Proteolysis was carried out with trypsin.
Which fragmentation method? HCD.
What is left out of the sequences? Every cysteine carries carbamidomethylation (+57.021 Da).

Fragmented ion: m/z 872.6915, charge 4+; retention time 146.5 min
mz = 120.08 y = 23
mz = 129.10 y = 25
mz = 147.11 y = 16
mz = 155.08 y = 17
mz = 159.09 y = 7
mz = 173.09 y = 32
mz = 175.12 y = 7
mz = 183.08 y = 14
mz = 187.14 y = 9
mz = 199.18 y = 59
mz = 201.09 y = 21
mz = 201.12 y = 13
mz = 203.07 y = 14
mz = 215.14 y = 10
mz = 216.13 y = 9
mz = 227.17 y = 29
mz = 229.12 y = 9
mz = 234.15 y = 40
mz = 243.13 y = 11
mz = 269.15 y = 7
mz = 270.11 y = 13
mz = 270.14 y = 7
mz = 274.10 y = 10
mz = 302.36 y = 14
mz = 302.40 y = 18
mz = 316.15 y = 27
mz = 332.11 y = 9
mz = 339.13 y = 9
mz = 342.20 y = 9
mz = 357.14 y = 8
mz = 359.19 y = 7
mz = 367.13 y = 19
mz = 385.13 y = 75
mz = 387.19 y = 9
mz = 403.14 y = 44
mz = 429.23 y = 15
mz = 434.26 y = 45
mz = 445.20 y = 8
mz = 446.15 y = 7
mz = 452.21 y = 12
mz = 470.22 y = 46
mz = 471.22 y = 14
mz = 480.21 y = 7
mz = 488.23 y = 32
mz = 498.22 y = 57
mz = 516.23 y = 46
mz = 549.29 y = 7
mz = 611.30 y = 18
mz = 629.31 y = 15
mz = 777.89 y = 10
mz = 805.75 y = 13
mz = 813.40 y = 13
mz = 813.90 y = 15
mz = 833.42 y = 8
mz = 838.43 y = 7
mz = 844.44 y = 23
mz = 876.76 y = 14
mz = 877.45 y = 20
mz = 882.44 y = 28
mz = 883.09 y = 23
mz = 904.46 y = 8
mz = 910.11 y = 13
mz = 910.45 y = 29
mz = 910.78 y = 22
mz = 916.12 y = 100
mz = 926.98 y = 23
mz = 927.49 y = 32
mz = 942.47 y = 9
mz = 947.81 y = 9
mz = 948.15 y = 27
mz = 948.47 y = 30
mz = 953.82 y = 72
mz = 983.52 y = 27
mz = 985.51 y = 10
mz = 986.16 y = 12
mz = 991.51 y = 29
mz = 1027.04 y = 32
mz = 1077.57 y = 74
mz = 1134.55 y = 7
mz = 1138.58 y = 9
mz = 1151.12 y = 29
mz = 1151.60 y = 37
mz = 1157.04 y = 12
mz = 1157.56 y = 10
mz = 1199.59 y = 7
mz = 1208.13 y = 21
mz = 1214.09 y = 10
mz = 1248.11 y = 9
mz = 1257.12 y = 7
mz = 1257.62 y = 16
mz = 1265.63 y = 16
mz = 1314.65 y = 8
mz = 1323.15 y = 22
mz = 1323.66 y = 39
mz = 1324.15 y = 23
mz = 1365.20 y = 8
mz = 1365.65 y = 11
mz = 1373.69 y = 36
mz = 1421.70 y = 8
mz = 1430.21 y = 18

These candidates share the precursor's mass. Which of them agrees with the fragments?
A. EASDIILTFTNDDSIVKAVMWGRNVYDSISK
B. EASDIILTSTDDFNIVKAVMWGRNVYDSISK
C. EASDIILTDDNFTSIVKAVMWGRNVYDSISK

It is C, EASDIILTDDNFTSIVKAVMWGRNVYDSISK. Count the b and y ions that match: 23 for A, 21 for B and 27 for C.

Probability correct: 99%
Peak assignments: 120.08 is F immonium | 129.10 is y1-H2O | 147.11 is y1 | 159.09 is W immonium | 173.09 is a2 | 183.08 is b2-H2O | 187.14 is internal-LT-CO | 199.18 is internal-II-CO | 201.09 is b2 | 201.12 is internal-SI | 203.07 is internal-SD | 215.14 is internal-LT | 216.13 is y2-H2O | 227.17 is internal-II | 229.12 is internal-DI | 234.15 is y2 | 270.11 is b3-H2O | 274.10 is internal-ASD | 316.15 is internal-SDI | 332.11 is internal-TDD | 342.20 is internal-DII | 385.13 is b4-H2O | 387.19 is internal-ASDI | 403.14 is b4 | 429.23 is internal-SDII | 434.26 is y4 | 445.20 is internal-LTDD | 446.15 is internal-TDDN | 488.23 is a5 | 498.22 is b5-H2O | 516.23 is b5 | 549.29 is y5 | 611.30 is b6-H2O | 629.31 is b6 | 777.89 is y13(2+) | 805.75 is y21(3+) | 813.40 is y14(2+) | 813.90 is y14(2+)+i | 877.45 is y15(2+) | 882.44 is y23(3+) | 916.12 is y24(3+) | 926.98 is y16(2+) | 927.49 is y16(2+)+i | 953.82 is y25(3+) | 983.52 is y17(2+) | 991.51 is y26(3+) | 1027.04 is y18(2+) | 1077.57 is y19(2+) | 1138.58 is y10 | 1151.12 is y20(2+) | 1151.60 is y20(2+)+i | 1199.59 is y21-NH3(2+) | 1208.13 is y21(2+) | 1257.12 is y22-NH3(2+) | 1257.62 is y22-NH3(2+)+i | 1265.63 is y22(2+) | 1314.65 is y23-NH3(2+) | 1323.15 is y23(2+) | 1323.66 is y23(2+)+i | 1324.15 is y23(2+)+2i | 1373.69 is y24(2+) | 1421.70 is y25-NH3(2+) | 1430.21 is y25(2+)